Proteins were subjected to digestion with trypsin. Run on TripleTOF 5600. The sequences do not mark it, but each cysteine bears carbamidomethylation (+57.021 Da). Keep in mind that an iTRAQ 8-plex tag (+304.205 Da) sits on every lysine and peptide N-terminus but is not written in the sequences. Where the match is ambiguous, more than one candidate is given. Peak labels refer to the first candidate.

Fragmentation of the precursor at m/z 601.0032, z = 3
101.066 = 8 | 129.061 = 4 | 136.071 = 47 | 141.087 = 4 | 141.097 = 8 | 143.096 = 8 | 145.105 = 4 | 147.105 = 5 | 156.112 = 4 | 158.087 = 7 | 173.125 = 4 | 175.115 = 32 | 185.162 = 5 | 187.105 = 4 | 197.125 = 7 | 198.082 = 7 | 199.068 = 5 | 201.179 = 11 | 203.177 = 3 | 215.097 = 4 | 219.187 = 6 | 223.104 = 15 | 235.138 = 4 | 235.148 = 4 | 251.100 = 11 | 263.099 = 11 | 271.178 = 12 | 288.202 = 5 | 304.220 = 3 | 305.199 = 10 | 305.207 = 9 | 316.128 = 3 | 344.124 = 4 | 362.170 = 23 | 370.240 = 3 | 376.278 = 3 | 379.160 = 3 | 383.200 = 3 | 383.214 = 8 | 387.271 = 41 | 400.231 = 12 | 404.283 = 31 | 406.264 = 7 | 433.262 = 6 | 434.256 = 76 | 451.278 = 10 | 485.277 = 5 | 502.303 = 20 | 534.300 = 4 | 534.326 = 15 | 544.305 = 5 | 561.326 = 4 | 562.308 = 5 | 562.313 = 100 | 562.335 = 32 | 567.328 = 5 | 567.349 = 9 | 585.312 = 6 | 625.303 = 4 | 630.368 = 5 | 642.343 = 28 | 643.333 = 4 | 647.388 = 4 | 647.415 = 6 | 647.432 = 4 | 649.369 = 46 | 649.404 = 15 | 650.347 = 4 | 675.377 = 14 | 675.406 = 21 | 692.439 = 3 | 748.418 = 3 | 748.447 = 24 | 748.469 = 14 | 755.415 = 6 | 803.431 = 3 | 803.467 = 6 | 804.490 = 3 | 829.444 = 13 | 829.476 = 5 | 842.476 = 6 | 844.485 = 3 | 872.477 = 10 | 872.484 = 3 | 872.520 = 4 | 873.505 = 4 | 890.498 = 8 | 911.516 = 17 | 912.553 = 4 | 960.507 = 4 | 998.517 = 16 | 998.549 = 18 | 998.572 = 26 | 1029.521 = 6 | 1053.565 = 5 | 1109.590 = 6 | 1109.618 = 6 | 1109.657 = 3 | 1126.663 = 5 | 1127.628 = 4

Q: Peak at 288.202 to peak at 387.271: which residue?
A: The separation is 99.069, consistent with valine (V) at residue mass 99.068.

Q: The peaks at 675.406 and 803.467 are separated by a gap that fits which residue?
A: The interval measures 128.061 and matches glutamine (Q), residue mass 128.059.

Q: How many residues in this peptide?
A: 12 residues long.

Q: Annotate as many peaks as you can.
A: y2-NH3 = 271.178; y2 = 288.202; y3-NH3 = 370.240; y3 = 387.271; a1 = 406.264; b1 = 434.256; y4-NH3 = 485.277; y4 = 502.303; a2 = 534.326; b2-H2O = 544.305; b2 = 562.313; a3 = 647.415; y5 = 649.369; y11-H2O²⁺ = 675.377; b3 = 675.406; y6 = 748.447; b4 = 803.467; b5-H2O = 872.477; b5 = 890.498; y7 = 911.516; y8 = 998.517; b6 = 1053.565; y9-NH3 = 1109.590

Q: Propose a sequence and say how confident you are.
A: EQIQSYVFDVIR (confidence 99%)

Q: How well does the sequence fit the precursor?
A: The m/z calculates to 600.9981, so the error is +8.5 ppm.

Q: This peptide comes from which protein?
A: Band 7 domain-containing protein (Ahy_A04g017727, A0A445DBZ0), residues 170 to 181; number of other genes with the same peptide: 1.